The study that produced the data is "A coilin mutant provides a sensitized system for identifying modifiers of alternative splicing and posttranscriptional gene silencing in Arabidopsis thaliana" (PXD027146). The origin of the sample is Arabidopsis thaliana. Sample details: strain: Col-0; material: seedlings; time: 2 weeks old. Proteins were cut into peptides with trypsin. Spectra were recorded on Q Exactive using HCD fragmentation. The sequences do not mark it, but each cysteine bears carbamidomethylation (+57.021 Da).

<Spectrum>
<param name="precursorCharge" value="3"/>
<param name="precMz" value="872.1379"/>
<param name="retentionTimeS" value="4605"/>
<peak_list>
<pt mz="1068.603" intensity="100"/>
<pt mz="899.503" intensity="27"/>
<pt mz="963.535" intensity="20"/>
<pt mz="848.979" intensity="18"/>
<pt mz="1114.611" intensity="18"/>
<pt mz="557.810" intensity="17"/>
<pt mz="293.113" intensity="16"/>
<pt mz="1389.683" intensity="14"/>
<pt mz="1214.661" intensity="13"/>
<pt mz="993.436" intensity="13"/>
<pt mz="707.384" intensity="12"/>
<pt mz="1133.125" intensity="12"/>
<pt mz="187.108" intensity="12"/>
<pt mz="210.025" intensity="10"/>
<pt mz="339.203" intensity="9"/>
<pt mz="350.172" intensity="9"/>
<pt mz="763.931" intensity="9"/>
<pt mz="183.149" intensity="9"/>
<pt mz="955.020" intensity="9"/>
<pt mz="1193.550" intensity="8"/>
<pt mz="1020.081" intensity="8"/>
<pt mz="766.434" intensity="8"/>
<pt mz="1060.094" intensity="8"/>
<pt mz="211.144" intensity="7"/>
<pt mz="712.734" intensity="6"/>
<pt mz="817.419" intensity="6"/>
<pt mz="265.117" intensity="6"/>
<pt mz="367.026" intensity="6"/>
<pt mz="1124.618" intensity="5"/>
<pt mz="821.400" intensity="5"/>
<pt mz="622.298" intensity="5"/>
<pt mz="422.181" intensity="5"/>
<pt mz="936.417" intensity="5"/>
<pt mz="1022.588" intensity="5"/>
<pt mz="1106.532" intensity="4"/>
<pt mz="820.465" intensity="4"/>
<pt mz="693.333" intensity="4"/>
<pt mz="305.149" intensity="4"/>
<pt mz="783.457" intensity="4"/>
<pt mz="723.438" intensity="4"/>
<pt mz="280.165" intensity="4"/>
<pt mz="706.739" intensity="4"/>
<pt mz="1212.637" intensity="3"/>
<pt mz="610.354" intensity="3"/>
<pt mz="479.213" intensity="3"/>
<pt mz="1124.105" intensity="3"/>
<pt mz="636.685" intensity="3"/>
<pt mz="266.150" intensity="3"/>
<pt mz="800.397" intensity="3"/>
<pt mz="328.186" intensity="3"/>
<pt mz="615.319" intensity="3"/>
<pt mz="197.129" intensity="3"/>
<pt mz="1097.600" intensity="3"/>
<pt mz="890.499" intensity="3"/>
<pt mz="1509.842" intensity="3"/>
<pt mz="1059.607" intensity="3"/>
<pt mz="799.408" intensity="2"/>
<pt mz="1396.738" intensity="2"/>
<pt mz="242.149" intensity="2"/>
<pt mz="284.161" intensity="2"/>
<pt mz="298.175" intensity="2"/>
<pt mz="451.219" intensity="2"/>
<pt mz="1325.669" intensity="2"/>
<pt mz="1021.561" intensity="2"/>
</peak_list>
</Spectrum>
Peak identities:
| m/z | ion |
|---|---|
| 183.15 | internal-PL-CO |
| 187.11 | b2 |
| 211.14 | internal-PL |
| 242.15 | internal-LQ |
| 265.12 | internal-YE-CO |
| 293.11 | internal-YE |
| 339.20 | internal-PLQ |
| 350.17 | b3 |
| 451.22 | a4 |
| 479.21 | b4 |
| 557.81 | y10(2+) |
| 610.35 | internal-PLQTGL |
| 615.32 | y11(2+) |
| 707.38 | y13(2+) |
| 763.93 | y14(2+) |
| 766.43 | y7-NH3 |
| 783.46 | y7 |
| 799.41 | b7-H2O |
| 817.42 | b7 |
| 820.47 | y15(2+) |
| 848.98 | y16(2+) |
| 890.50 | y17-H2O(2+) |
| 899.50 | y17(2+) |
| 955.02 | y18-NH3(2+) |
| 963.54 | y18(2+) |
| 1020.08 | y19(2+) |
| 1059.61 | y20-H2O(2+) |
| 1060.09 | y20-NH3(2+) |
| 1068.60 | y20(2+) |
| 1097.60 | y10-NH3 |
| 1114.61 | y10 |
| 1124.11 | y21-H2O(2+) |
| 1124.62 | y21-NH3(2+) |
| 1133.13 | y21(2+) |
| 1214.66 | y22(2+) |
| 1396.74 | y13-NH3 |
Hits:
- SVYEPLQTGLIAIDSMIPIGRGQR, 99%
Elemental formula: C115H192N32O35S | Monoisotopic mass: 2613.3949 Da | Error: -1.1 ppm | Protein match: ATP synthase subunit alpha, chloroplastic (atpA, P56757) | Taxon: Arabidopsis thaliana | Measured neutral mass: 2613.392 Da | Order taken from the database: S1-V2, A12-I13, S15-I17, P18-R24